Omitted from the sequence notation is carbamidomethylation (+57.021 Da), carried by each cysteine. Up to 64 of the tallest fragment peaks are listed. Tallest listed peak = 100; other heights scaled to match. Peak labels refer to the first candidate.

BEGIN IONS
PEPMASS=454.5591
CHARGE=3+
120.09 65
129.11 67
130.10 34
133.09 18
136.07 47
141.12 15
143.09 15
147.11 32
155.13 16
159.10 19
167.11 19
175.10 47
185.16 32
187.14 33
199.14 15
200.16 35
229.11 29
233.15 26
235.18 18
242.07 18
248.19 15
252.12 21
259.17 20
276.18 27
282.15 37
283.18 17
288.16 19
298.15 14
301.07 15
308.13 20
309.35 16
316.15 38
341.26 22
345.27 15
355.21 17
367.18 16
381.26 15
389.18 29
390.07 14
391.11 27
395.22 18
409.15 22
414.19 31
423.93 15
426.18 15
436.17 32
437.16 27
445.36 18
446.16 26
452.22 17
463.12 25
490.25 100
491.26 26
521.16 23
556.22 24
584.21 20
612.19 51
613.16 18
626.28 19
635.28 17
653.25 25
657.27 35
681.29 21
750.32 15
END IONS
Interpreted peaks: y1 at 175.10, y2 at 276.18, y3 at 389.18, y4 at 490.25, y5 at 653.25, y6 at 750.32, b3 at 282.15, b4 at 395.22, b5 at 452.22, b6 at 612.19, b7(2+) at 355.21, y5-H2O at 635.28, imm(Y) at 136.07, y4 M+1 at 491.26, b6 M+1 at 613.16
Likeliest peptide: SGHLGCPYTITR [high]
Monoisotopic mass: 1360.6558 Da
Precursor error: -0.2 ppm
Explained intensity: 30%
Observed mass: 1360.655 Da

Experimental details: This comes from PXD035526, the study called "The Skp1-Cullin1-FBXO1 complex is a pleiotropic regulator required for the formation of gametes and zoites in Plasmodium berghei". Biological source: Plasmodium berghei anka. MS2 resolution: low (0.5 m/z tolerance).